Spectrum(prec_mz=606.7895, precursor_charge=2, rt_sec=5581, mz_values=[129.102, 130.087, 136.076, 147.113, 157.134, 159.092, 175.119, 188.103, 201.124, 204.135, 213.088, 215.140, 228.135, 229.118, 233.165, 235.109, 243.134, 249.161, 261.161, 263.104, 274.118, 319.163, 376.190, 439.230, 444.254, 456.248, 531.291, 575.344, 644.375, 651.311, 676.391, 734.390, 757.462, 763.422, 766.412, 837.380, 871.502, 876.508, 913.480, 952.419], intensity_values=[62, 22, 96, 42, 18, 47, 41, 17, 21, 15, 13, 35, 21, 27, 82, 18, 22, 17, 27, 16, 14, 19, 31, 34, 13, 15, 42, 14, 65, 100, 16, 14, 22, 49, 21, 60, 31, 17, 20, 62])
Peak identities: y5 at 651.31, imm. Y at 136.08, a2 at 233.17, y7 at 952.42, imm. W at 159.09, y1 at 175.12, y3 at 439.23, b3 at 376.19, internal LD at 229.12, b2 at 261.16, internal LD-CO at 201.12, internal PD at 213.09
Leading candidate: FLDWPDYTR
Confidence: 99%
Mods: none | Elemental formula: C58H77N13O16 | Mass error: +2.7 ppm | Share of listed intensity explained: 44% | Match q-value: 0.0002 | Neutral mass: 1211.564 Da | Residues the ladder does not order: F1-L2, P5-D6, Y7-T8

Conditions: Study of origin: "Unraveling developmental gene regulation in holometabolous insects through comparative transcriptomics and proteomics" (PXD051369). Taxonomy: Bombyx mori. Conditions of this sample: material: whole animal; time: pupa, day 3 post-pupation; stage: pupa. The proteins had been digested by trypsin. The instrument in this experiment was Orbitrap Exploris 480; ions were fragmented by HCD.